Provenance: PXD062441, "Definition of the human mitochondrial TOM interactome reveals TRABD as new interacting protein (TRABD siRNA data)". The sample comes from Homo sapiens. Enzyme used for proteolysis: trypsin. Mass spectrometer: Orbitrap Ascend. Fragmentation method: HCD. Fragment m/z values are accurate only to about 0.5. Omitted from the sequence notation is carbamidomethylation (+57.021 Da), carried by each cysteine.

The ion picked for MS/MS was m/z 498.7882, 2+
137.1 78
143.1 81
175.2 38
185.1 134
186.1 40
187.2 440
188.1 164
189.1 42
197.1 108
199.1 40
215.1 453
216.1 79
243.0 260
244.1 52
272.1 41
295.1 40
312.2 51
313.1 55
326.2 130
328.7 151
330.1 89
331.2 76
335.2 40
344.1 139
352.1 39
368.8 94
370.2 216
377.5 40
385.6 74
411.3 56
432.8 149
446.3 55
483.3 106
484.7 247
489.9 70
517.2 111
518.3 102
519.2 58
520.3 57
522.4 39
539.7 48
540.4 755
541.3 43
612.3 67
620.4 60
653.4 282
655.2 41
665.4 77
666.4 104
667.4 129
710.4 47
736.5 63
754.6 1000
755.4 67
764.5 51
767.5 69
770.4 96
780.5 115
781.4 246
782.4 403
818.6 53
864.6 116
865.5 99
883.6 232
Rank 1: LETLGIGQR(+10.01)
Estimated probability: 99%
Could also be: none
Molecular formula: C36[13C]6H75N9[15N]4O14; Theoretical neutral mass: 995.5639 Da; Mass error: -2.1 ppm; Share of listed intensity explained: 50%; Backbone bonds with an ion: 7 of 8; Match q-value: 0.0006; Protein match: Methionine adenosyltransferase 2 subunit beta (MAT2B, Q9NZL9); Residues: 300-308; Taxon: Homo sapiens; Residues the ladder does not order: G7-Q8
Explained peaks:
ion	m/z
y1	185.1
a2	215.1
b2	243.0
y2-H2O	295.1
b3-H2O	326.2
b3	344.1
y3-H2O	352.1
y7-H2O++	368.8
y3	370.2
y4	483.3
precursor-H2O++	489.9
y5-H2O	522.4
y5	540.4
y5 isotope	541.3
y6	653.4
b7-H2O	666.4
y7-H2O	736.5
y7	754.6
y7 isotope	755.4
y8	883.6